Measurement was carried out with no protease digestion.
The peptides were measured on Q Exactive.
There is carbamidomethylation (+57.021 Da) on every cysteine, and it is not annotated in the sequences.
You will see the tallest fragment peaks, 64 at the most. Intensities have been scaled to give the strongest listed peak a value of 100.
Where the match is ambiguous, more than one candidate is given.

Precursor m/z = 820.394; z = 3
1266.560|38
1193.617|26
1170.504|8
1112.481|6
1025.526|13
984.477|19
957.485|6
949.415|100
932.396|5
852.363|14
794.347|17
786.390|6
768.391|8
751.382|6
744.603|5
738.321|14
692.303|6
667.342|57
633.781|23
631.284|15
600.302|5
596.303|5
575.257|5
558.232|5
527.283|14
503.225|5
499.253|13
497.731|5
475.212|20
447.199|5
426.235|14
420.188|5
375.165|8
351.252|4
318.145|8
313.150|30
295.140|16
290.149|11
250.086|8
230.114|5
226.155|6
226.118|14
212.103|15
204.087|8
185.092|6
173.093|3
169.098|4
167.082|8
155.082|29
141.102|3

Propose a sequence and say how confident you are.
PSQLTPKEGSPAPGYPNYQQYH
ID confidence: 0.99

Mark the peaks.
internal PA-CO 141.102; internal PG 155.082; b2-H2O 167.082; internal PA 169.098; b2 185.092; internal PN 212.103; internal APG 226.118; internal PK 226.155; b3-H2O 295.140; b3 313.150; internal PGY 318.145; internal YPN 375.165; internal YQQ 420.188; b4 426.235; y3 447.199; y7++ 475.212; internal PKEGS 499.253; internal PNYQ 503.225; b5 527.283; y4-NH3 558.232; y4 575.257; internal PKEGSP 596.303; internal PNYQQ 631.284; y10++ 633.781; internal PGYPNY 692.303; y5 738.321; internal PNYQQY 794.347; y6 852.363; y7-NH3 932.396; y7 949.415; b10 1025.526; y8 1112.481; b12 1193.617; y10 1266.560